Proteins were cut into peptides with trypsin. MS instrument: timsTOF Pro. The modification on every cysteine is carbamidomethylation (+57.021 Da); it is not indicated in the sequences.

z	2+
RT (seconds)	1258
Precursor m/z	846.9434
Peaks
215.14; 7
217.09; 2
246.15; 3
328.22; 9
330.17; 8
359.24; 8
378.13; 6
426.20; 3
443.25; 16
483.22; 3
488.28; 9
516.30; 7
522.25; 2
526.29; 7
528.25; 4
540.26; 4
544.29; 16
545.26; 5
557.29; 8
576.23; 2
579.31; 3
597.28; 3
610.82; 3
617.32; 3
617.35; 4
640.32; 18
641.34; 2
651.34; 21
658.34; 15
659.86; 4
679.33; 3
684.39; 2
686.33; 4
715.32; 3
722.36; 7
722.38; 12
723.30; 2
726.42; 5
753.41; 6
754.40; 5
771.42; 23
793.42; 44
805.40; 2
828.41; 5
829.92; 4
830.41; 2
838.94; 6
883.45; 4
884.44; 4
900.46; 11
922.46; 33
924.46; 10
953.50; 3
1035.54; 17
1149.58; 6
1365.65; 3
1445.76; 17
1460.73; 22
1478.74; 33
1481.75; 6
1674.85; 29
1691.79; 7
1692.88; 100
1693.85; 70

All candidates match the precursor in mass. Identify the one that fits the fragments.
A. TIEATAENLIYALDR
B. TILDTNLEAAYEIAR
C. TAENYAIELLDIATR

Answer: B (TILDTNLEAAYEIAR). Count the b and y ions that match: 2 for A, 16 for B and 0 for C.

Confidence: 99%
Annotation: 488.28 is y4, 651.34 is y5 +Y, 722.38 is y6 +A, 793.42 is y7 +A, 922.46 is y8 +E, 1035.54 is y9 +L, 1149.58 is y10 +N, 1365.65 is y12 +DT, 1478.74 is y13 +L, 215.14 is b2 +TI, 328.22 is b3 +L, 443.25 is b4 +D, 544.29 is b5 +T, 658.34 is b6 +N, 771.42 is b7 +L, 900.46 is b8 +E, 1460.73 is y13-H2O, 526.29 is b5-H2O, 640.32 is b6-H2O, 753.41 is b7-H2O, 754.40 is b7-NH3, 953.50 is b9-H2O, 1692.88 is p